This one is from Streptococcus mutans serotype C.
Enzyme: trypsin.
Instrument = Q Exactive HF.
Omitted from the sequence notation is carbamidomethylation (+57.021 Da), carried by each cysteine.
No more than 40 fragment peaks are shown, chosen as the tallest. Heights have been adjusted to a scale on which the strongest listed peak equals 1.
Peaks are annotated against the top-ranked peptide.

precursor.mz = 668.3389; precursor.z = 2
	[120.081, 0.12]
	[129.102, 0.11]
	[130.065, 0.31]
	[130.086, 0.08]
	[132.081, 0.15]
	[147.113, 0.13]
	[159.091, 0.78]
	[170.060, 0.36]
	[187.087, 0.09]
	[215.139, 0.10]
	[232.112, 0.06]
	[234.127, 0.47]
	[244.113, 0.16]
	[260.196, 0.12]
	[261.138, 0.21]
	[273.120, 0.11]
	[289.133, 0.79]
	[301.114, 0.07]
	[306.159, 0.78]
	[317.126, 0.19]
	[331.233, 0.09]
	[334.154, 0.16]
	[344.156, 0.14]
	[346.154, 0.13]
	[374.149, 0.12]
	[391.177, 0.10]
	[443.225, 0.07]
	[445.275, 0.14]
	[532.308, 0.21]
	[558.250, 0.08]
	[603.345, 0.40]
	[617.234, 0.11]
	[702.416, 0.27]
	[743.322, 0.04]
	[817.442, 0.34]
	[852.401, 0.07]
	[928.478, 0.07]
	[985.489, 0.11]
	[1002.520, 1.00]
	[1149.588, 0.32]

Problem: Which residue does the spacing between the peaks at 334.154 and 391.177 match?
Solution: The interval measures 57.023 and matches glycine (G), residue mass 57.021.

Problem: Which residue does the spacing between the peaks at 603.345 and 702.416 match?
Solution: The match is valine (V): gap 99.071, residue mass 99.068.

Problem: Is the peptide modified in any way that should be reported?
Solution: No modification to report.

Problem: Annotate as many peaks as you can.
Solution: 147.113 = y1 +K, 260.196 = y2 +I, 331.233 = y3 +A, 445.275 = y4 +N, 532.308 = y5 +S, 603.345 = y6 +A, 702.416 = y7 +V, 817.442 = y8 +D, 1002.520 = y10 +GQ, 1149.588 = y11 +F, 334.154 = b2 +WF, 391.177 = b3 +G, 129.102 = y1-H2O, 130.086 = y1-NH3, 928.478 = y9-NH3, 985.489 = y10-NH3, 617.234 = b5-NH3, 306.159 = a2, 273.120 = ASN internal, 301.114 = GQD internal, 344.156 = ASNA internal, 120.081 = Imm-F, 159.091 = Imm-W

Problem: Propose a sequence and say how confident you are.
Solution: WFGQDVASNAIK, 99%